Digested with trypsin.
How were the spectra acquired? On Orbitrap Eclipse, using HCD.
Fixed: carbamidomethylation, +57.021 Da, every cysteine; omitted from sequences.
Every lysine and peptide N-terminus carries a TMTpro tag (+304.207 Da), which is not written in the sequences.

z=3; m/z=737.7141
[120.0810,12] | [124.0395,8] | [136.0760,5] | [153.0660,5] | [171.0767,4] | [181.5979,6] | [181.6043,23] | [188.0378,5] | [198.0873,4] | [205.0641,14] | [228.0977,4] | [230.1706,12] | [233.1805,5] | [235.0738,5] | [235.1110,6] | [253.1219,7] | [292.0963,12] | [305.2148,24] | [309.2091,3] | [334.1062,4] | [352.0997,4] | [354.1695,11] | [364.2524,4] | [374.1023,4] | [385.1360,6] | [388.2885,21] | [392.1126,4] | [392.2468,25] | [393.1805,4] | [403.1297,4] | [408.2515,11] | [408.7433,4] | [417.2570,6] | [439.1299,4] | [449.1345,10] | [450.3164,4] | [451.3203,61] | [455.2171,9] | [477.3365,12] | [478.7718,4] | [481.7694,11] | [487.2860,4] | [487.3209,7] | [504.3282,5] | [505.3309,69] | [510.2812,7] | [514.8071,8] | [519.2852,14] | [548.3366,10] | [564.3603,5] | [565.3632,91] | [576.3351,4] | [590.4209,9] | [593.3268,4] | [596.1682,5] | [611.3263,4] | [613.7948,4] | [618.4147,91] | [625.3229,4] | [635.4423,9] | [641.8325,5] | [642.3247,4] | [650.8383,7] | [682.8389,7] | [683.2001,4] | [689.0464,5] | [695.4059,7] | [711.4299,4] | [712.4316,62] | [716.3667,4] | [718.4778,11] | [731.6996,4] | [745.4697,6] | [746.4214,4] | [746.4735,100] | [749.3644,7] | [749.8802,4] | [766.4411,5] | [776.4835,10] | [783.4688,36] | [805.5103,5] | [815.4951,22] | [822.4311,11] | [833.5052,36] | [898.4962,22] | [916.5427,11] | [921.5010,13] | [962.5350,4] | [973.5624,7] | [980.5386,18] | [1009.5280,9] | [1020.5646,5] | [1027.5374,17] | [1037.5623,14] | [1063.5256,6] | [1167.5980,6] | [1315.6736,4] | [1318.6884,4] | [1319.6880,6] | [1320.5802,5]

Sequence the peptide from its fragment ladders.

The precursor ion (m/z 737.7141, charge 3+) has a neutral mass of 2210.120 Da.

y ions: C-terminus first, starting mass water plus a proton (19.018):
y1 451.3203: +432.3025 = K(+304.21)
y2 565.3632: +114.0429 = N
y3 712.4316: +147.0684 = F
y4 783.4688: +71.0372 = A
y5 898.4962: +115.0274 = D
y6 1027.5374: +129.0412 = E
The whole peptide (MH+) lies 1183.59 above the last y ion, matching a gap that this step does not resolve

b ladder (N-terminus first), start = proton (1.007):
b1 392.2468: +391.2395 = S with the terminal +304.21
b2 505.3309: +113.0841 = L/I
b3 618.4147: +113.0838 = L/I
b4 746.4735: +128.0588 = Q
b5 833.5052: +87.0317 = S
b6 980.5386: +147.0334 = M(+15.99)
b7 1037.5623: +57.0237 = G

b 1037.5623 plus y 1027.5374 differs from the neutral mass plus two protons by 147.04 = M(+15.99)

matched_peptide = SILQSM[+15.9949]GM[+15.9949]EDAFNK; calculated_mass = 2210.121 Da. The masses do not tell L from I, so that choice is not read from the ladders.

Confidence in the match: almost certain
Peak labels:
120.0810,F immonium
205.0641,internal M[+15.9949]G
235.0738,internal SM[+15.9949]
292.0963,internal SM[+15.9949]G
305.2148,cleaved tag
334.1062,internal GM[+15.9949]E
352.0997,internal M[+15.9949]GM[+15.9949]
364.2524,a1+
374.1023,internal M[+15.9949]ED-H2O
392.1126,internal M[+15.9949]ED
392.2468,b1+
439.1299,internal SM[+15.9949]GM[+15.9949]
449.1345,internal GM[+15.9949]ED
451.3203,y1+
477.3365,a2+
487.3209,b2-H2O+
505.3309,b2+
548.3366,y2-NH3+
565.3632,y2+
590.4209,a3+
618.4147,b3+
695.4059,y3-NH3+
712.4316,y3+
718.4778,a4+
746.4735,b4+
766.4411,y4-NH3+
783.4688,y4+
805.5103,a5+
815.4951,b5-H2O+
833.5052,b5+
898.4962,y5+
916.5427,b6-CH4SO+
962.5350,b6-H2O+
973.5624,b7-CH4SO+
980.5386,b6+
1009.5280,y6-H2O+
1027.5374,y6+
1037.5623,b7+
1167.5980,y8-CH4SO+